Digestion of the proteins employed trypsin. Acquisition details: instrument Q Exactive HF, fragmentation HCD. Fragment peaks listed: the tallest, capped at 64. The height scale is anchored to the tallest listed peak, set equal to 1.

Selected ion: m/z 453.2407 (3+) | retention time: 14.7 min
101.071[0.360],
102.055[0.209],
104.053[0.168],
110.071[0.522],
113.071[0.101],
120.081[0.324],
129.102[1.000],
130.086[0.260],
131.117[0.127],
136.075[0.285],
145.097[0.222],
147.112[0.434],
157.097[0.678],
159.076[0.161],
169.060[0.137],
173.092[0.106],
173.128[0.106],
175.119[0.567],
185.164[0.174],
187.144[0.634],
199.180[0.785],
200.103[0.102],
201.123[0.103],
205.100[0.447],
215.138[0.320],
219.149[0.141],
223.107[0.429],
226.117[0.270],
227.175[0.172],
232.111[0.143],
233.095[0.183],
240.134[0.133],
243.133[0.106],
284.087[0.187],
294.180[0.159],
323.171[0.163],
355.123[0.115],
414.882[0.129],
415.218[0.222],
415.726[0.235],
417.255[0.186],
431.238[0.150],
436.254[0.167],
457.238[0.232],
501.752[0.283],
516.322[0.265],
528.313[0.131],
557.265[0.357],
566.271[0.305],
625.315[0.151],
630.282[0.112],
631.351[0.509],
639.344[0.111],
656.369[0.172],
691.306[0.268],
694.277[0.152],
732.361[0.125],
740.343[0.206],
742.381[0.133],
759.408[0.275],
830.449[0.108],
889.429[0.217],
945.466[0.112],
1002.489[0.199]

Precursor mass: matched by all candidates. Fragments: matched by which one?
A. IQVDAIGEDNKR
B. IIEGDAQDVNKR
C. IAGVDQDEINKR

B.

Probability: 0.99
Ions assigned: 175.12 = y1; 417.26 = y3; 516.32 = y4; 631.35 = y5; 759.41 = y6; 830.45 = y7; 415.73 = y7^2; 945.47 = y8; 1002.49 = y9; 501.75 = y9^2; 566.27 = y10^2; 227.18 = b2; 742.38 = y6-NH3; 557.27 = y10-H2O^2; 199.18 = a2; 457.24 = int. DVNK; 101.07 = imm(Q); 102.06 = imm(E)